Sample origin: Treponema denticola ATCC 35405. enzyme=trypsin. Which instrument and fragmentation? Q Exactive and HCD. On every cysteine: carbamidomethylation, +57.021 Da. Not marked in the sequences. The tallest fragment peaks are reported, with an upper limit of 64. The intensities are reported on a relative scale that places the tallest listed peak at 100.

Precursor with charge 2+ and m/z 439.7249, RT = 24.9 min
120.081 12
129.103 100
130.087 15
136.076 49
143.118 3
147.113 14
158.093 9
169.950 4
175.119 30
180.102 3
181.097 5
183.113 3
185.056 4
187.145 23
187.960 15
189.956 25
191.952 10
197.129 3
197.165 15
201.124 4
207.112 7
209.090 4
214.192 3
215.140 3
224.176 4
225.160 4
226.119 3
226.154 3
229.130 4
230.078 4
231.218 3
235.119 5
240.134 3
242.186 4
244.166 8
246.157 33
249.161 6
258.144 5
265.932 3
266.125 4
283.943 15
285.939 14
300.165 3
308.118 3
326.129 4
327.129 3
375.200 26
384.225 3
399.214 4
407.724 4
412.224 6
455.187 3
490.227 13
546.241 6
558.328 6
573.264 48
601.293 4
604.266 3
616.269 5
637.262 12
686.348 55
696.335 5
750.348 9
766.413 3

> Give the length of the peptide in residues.
It contains 7 residues.

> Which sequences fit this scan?
1) KLM[Oxidation]DEAR [0.99]

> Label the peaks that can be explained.
158.093 → y1-NH3
175.119 → y1
214.192 → a2
224.176 → b2-H2O
225.160 → b2-NH3
229.130 → y2-NH3
242.186 → b2
246.157 → y2
375.200 → y3
407.724 → precursor-CH4SO²⁺
490.227 → y4
573.264 → y5-CH4SO
616.269 → b5-NH3
637.262 → y5
686.348 → y6-CH4SO
750.348 → y6

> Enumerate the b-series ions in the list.
b2.

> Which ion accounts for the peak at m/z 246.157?
mz=246.157; ion=y2; description=the last 2 residues (AR), charge 1+